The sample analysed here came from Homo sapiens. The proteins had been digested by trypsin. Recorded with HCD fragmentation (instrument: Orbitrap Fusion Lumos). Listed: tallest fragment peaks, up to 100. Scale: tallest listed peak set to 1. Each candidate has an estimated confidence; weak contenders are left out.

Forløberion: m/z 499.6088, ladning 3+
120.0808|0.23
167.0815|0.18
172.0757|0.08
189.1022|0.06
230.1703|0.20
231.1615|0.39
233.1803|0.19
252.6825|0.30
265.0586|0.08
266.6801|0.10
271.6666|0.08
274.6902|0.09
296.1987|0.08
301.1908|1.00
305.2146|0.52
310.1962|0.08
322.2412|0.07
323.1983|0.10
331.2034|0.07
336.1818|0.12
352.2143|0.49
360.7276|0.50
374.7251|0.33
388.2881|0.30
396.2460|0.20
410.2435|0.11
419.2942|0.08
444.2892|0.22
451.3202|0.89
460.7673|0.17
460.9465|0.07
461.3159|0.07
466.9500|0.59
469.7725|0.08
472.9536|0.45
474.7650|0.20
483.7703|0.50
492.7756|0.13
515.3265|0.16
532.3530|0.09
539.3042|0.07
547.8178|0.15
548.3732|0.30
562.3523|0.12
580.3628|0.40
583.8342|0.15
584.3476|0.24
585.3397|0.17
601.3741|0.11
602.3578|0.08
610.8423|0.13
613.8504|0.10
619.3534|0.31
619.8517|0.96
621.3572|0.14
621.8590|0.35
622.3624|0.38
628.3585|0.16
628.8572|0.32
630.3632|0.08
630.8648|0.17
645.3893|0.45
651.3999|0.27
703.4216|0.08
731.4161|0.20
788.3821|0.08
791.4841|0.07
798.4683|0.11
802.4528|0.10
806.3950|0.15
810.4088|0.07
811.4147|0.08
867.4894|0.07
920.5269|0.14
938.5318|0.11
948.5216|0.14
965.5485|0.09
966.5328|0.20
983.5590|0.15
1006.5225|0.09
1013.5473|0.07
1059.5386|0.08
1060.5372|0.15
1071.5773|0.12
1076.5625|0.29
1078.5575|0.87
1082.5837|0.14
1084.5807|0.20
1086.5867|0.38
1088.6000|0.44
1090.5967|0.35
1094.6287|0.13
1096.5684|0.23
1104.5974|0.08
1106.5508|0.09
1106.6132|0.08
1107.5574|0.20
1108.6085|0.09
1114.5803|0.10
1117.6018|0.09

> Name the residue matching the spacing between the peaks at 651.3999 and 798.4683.
A residue mass of 147.0684, that of phenylalanine (F), matches the observed gap of 147.0684.

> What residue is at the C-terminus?
Lysine, written K.

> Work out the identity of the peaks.
120.0808 is immonium F | 231.1615 is b1++ | 266.6801 is b2++ | 301.1908 is b3-H3PO4++ | 305.2146 is tag ion | 374.7251 is b4-H3PO4++ | 410.2435 is b5-H3PO4++ | 451.3202 is y1 | 461.3159 is b1 | 466.9500 is p-H3PO4+++ | 474.7650 is b6-H3PO4++ | 515.3265 is b2-NH3 | 532.3530 is b2 | 562.3523 is y2-H2O | 580.3628 is y2 | 601.3741 is b3-H3PO4 | 651.3999 is y3 | 798.4683 is y4 | 867.4894 is y5-H3PO4 | 938.5318 is y6-H3PO4 | 948.5216 is b6-H3PO4

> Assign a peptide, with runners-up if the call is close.
[TMTpro]-RAS[Phospho]FAEK[TMTpro]
Est. probability: 99%
Other contenders: none

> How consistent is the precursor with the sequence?
We calculate m/z 499.6088, so the error is 0.0 ppm.

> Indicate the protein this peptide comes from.
Plectin (PLEC, Q15149), residues 1719 to 1725.

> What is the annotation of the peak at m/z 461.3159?
Assignment for m/z 461.3159: b1, i.e. the first residue (R), charge 1+.

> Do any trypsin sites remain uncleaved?
The sequence shows 1: after R1.